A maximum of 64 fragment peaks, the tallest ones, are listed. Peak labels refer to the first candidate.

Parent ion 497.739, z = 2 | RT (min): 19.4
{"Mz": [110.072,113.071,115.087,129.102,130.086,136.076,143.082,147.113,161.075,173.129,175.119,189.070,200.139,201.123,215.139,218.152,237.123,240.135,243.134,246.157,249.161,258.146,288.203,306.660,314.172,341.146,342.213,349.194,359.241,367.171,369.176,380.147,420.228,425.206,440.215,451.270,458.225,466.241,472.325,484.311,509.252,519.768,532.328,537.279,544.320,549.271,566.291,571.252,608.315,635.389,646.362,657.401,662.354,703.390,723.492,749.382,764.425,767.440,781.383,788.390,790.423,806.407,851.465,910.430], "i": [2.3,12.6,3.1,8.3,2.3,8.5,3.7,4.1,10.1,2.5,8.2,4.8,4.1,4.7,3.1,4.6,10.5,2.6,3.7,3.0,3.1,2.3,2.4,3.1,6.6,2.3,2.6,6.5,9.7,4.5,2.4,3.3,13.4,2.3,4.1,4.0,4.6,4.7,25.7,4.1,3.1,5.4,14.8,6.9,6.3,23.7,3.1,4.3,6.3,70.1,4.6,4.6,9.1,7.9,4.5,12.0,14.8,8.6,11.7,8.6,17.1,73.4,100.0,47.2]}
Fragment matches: 147.113 y1, 218.152 y2, 349.194 y3, 420.228 y4, 549.271 y5, 662.354 y6, 749.382 y7, 806.407 y8, 189.070 b2, 129.102 y1-H2O, 130.086 y1-NH3, 200.139 y2-H2O, 201.123 y2-NH3, 788.390 y8-H2O, 161.075 a2, 240.135 int GSL-H2O, 258.146 int GSL, 314.172 int LEA
Proposed peptides:
* GMGSLEAMAK	0.99
PTMs: none
Bonds covered: 8 of 9
Measured neutral mass: 993.463 Da

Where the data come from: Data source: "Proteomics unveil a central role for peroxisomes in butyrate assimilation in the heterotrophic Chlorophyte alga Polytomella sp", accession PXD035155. The sample was taken from Polytomella sp. SAG 198.80. The sample: strain: SAG 198.80; material: cells; medium: HBP medium with butyrate (1 gC/L); time: exponential growth phase. Digestion was done with trypsin. Spectrometer: Q Exactive HF.